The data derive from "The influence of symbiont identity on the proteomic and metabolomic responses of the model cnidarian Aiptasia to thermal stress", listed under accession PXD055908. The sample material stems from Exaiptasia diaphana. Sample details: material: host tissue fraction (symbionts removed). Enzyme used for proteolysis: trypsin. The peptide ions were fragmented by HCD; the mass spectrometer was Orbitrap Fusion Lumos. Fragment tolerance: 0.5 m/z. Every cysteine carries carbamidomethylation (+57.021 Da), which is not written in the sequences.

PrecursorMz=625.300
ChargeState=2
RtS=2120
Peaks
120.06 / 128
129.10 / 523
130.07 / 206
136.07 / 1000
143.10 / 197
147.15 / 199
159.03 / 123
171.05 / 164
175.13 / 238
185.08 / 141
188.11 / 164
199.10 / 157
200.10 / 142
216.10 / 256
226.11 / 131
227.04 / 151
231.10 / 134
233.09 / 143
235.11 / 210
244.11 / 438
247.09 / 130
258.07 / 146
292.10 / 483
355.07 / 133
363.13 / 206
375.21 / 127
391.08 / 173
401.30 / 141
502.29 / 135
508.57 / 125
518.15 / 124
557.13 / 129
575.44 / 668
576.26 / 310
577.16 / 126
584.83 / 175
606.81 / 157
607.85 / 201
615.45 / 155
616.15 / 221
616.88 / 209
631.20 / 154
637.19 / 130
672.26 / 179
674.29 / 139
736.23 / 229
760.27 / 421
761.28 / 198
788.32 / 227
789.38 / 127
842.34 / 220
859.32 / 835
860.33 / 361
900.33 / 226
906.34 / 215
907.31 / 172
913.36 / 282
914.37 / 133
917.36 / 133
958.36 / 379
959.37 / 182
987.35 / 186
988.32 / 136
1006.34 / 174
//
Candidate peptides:
  AGYVVEEEEPK | secure, 99%
PTMs: none
Calculated monoisotopic mass: 1248.5874 Da
Bond coverage: 8 of 10
From protein: heme oxygenase (biliverdin-producing) (A0A913XLP4)
Organism: Exaiptasia diaphana
Neutral mass: 1248.585 Da
Matched peaks:
- 147.15: y1
- 244.11: y2
- 502.29: y4
- 631.20: y5
- 760.27: y6
- 859.32: y7
- 958.36: y8
- 129.10: b2
- 292.10: b3
- 391.08: b4
- 1006.34: b9
- 226.11: y2-H2O
- 227.04: y2-NH3
- 842.34: y7-NH3
- 363.13: a4
- 616.15: p-H2O^2
- 136.07: immonium Y
- 761.28: y6+i
- 860.33: y7+i
- 959.37: y8+i